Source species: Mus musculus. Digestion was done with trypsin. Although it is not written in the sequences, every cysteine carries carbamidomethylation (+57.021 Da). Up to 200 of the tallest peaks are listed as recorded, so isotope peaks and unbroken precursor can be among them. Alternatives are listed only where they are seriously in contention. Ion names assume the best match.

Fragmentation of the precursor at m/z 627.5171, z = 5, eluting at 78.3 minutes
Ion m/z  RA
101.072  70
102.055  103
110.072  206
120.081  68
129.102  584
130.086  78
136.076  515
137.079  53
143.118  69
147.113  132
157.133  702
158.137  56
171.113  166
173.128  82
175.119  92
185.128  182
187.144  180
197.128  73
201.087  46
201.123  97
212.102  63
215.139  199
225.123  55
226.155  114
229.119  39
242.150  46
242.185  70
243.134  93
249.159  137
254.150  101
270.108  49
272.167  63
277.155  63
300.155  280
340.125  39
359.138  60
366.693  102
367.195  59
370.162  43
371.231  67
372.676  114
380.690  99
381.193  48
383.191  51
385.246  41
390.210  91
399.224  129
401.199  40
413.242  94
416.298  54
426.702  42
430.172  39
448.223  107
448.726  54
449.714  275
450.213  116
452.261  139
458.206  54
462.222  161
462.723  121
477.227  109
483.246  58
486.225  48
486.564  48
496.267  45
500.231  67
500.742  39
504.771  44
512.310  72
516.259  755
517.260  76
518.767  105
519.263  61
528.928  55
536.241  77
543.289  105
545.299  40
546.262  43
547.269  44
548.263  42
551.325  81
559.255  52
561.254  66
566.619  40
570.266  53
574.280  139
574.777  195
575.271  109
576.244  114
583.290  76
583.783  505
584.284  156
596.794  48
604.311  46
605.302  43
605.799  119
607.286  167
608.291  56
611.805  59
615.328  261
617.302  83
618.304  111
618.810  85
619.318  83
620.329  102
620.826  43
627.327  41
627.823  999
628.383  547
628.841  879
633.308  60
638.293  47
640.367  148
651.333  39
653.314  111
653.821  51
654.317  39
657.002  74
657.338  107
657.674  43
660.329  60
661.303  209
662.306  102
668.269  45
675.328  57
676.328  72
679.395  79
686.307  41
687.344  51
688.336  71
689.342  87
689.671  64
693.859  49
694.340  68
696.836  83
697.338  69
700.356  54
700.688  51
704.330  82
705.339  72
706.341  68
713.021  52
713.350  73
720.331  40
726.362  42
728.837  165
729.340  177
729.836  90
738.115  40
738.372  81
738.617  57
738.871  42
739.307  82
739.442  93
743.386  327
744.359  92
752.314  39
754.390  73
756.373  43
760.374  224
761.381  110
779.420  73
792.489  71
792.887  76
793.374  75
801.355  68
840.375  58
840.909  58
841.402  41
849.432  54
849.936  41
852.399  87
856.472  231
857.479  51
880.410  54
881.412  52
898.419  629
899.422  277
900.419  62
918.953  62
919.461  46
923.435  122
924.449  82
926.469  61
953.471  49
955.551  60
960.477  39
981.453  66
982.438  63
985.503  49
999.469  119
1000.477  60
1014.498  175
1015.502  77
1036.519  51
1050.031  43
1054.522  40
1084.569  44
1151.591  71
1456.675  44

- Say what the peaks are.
  147.113: y1+ +K, 607.286: y5+, 372.676: y6++ +H, 898.419: y8+ +PG, 449.714: y8++, 999.469: y9+ +T, 500.231: y9++, 1456.675: y13+, 728.837: y13++, 486.225: y13+++, 792.887: y14++ +K, 528.928: y14+++, 849.432: y15++ +L, 566.619: y15+++, 604.311: y16+++ +L, 657.002: y18+++ +GT, 185.128: b2+ +AL, 661.303: b6+, 760.374: b7+ +V, 380.690: b7++, 923.435: b8+ +Y, 462.222: b8++, 1036.519: b9+ +L, 518.767: b9++, 583.290: b10++ +E, 129.102: y1-H2O+, 130.086: y1-NH3+, 880.410: y8-H2O+, 981.453: y9-H2O+, 982.438: y9-NH3+, 696.836: y13-CH4SO++, 720.331: y13-NH3++, 840.909: y15-NH3++, 254.150: b3-H2O+, 574.280: b10-H2O++, 653.314: b12-H2O++, 157.133: a2+, 633.308: a6+, 300.155: LEG internal, 340.125: SDH internal, 359.138: PNM[+15.9949] internal, 385.246: GTLL internal, 458.206: PNM[+15.9949]V internal, 559.255: PNM[+15.9949]VT internal, 101.072: immonium Q, 102.055: immonium E, 110.072: immonium H, 136.076: immonium Y, 137.079: immonium Y isotope, 158.137: a2+ isotope, 381.193: b7++ isotope, 450.213: y8++ isotope, 462.723: b8++ isotope, 486.564: y13+++ isotope, 574.777: b10-H2O++ isotope, 608.291: y5+ isotope, 653.821: b12-H2O++ isotope, 654.317: b12-H2O++ 2nd isotope, 657.338: y18+++ isotope, 657.674: y18+++ 2nd isotope, 662.306: b6+ isotope, 697.338: y13-CH4SO++ isotope, 729.340: y13++ isotope, 729.836: y13++ 2nd isotope, 761.381: b7+ isotope, 849.936: y15++ isotope, 881.412: y8-H2O+ isotope, 899.422: y8+ isotope, 900.419: y8+ 2nd isotope, 1000.477: y9+ isotope

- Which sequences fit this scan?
  1. ALSDHHVYLEGTLLKPNM[+15.9949]VTPGHACTQK | 0.99

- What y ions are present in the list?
  y1, y5, y6, y8, y9, y13, y14, y15, y16 and y18.

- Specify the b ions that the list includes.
  b2, b6, b7, b8, b9 and b10.

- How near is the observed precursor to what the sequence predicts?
  The deviation from the calculated m/z of 627.5170 is +0.2 ppm.